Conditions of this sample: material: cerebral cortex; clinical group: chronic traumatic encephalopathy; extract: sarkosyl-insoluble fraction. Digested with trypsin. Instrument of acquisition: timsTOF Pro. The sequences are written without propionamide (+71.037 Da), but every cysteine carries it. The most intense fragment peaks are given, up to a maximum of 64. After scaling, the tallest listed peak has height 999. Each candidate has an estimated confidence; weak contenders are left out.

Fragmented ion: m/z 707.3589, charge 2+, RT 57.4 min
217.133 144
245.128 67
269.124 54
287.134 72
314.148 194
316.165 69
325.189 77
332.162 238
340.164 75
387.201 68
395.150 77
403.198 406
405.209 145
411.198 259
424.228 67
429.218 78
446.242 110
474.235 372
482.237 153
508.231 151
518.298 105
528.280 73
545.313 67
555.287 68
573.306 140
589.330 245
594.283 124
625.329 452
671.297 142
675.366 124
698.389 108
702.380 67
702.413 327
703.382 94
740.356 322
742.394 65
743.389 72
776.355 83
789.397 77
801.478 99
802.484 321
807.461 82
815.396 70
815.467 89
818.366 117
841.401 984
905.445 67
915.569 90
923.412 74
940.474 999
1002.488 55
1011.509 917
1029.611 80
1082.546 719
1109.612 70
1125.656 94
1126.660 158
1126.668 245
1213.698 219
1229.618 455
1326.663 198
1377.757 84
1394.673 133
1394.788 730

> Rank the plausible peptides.
SPFAAVTDYSVTR 99%

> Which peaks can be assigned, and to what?
m/z 625.329: y5
m/z 740.356: y6
m/z 841.401: y7
m/z 940.474: y8
m/z 1011.509: y9
m/z 1082.546: y10
m/z 1229.618: y11
m/z 1326.663: y12
m/z 332.162: b3
m/z 403.198: b4
m/z 474.235: b5
m/z 573.306: b6
m/z 314.148: b3-H2O
m/z 555.287: b6-H2O
m/z 446.242: a5
m/z 217.133: int PF-CO
m/z 245.128: int PF
m/z 316.165: int PFA
m/z 387.201: int PFAA

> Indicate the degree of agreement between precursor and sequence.
We calculate m/z 707.3541, so the error is +6.8 ppm.

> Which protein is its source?
Connector enhancer of kinase suppressor of ras 2 (CNKSR2, Q8WXI2), residues 145 to 157.

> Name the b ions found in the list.
b3, b4, b5 and b6.

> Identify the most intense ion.
Peak m/z 940.474 -> y8: the last 8 residues (VTDYSVTR), charge 1+.